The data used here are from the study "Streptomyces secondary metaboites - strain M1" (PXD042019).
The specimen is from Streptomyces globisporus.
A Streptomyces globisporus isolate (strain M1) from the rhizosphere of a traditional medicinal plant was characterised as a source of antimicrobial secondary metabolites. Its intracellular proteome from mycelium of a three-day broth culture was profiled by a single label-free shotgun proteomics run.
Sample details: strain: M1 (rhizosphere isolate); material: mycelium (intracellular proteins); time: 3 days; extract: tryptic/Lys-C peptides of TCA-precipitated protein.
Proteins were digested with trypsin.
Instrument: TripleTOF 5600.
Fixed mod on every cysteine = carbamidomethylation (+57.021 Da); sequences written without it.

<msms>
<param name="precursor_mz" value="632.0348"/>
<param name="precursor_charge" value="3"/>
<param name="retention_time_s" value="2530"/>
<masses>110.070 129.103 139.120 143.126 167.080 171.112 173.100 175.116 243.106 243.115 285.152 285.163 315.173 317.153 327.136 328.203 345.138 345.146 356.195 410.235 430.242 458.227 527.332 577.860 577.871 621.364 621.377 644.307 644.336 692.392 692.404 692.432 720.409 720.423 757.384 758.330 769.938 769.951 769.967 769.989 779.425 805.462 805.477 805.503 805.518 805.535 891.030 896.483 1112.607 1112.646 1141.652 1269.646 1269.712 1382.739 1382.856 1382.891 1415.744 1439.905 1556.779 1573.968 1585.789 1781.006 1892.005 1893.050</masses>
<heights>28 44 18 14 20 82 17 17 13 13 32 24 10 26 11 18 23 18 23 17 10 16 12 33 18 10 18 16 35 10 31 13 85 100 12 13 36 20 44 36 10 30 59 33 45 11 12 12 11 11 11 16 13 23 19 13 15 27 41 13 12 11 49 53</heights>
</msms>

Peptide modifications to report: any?
No, none.

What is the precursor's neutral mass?
(m/z − 1.00728) × 3 = 1893.083 Da.

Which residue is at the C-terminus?
Arginine, written R.

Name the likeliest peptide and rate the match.
IGNAVGLDTPASAVALLRR
ID confidence: 99%

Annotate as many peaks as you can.
b2 (171.112), y1 (175.116), b3 (285.152), b4 (356.195), y10(2+) (527.332), y11(2+) (577.860), y14(2+) (720.423), y15(2+) (769.951), y16(2+) (805.477), y12 (1269.712), y18 (1781.006)

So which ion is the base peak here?
The ion y14(2+) accounts for m/z 720.423: the last 14 residues (GLDTPASAVALLRR), charge 2+.